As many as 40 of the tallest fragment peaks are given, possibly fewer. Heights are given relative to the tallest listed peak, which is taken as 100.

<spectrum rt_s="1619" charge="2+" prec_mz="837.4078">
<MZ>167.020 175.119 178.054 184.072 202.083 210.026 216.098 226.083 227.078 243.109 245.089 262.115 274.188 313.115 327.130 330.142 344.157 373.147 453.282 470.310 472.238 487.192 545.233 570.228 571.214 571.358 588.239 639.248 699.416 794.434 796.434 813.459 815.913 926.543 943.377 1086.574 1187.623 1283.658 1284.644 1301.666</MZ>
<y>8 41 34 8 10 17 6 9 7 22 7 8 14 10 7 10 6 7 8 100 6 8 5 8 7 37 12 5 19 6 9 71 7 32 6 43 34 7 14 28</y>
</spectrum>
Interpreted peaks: 175.12 y1, 216.10 int. NT, 227.08 b2-H2O, 243.11 int. NQ, 245.09 b2, 274.19 y2, 344.16 int. QNT, 373.15 b3, 453.28 y4-NH3, 470.31 y4, 487.19 b4, 570.23 b5-H2O, 571.21 b5-NH3, 571.36 y5, 588.24 b5, 699.42 y6, 796.43 y7-NH3, 813.46 y7, 926.54 y8, 1086.57 y9, 1187.62 y10, 1283.66 y11-H2O, 1284.64 y11-NH3, 1301.67 y11
Matches:
1. [Carbamyl]-SNQNTC[Carbamidomethyl]INQTPVVR | good, 90%
PTMs: carbamylation on the N-terminus and carbamidomethylation on C6
Monoisotopic mass: 1672.7951 Da
Precursor error: +3.5 ppm
Explained intensity: 78%
Cleavages seen: 11 of 13
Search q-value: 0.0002
Protein match: DNA-directed RNA polymerase subunit beta (rpoB, A0A0S4KTQ2)
Position in protein: 767-780
Species: Candidatus Nitrospira
Residues the ladder does not order: S1-N2, P11-V12

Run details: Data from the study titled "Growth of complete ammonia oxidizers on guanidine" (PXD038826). Origin (species): Candidatus Nitrospira inopinata. Peptides were generated by digestion with trypsin. The instrument in this experiment was Q Exactive HF; ions were fragmented by HCD.